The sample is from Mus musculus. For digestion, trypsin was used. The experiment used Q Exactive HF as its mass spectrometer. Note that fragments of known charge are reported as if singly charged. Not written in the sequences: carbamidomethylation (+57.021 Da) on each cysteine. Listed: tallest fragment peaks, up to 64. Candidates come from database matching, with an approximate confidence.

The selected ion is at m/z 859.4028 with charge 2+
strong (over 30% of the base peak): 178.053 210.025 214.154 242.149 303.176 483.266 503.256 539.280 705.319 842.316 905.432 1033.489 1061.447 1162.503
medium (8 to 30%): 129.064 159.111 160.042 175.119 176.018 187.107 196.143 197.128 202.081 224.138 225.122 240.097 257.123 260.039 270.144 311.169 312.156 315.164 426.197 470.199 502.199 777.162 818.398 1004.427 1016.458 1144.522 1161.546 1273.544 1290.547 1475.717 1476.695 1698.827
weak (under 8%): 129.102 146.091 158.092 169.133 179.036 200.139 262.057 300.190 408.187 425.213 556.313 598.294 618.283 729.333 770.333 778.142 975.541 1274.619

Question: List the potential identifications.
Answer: SVLQQTGGSMMDGPGPR (99%)

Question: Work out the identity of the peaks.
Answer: y(1) at 175.119; y(5) at 483.266; y(6) at 598.294; y(7) at 729.333; y(10) at 1004.427; y(11) at 1061.447; y(12) at 1162.503; y(13) at 1290.547; b(2) at 187.107; b(3) at 300.190; b(5) at 556.313; y(1)-NH3 at 158.092; b(5)-NH3 at 539.280; a(2) at 159.111; internal GGS at 202.081

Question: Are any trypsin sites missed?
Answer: The peptide contains none.

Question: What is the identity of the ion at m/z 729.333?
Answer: The peak at m/z 729.333 comes from y(7), that is, the last 7 residues (MDGPGPR), charge 1+.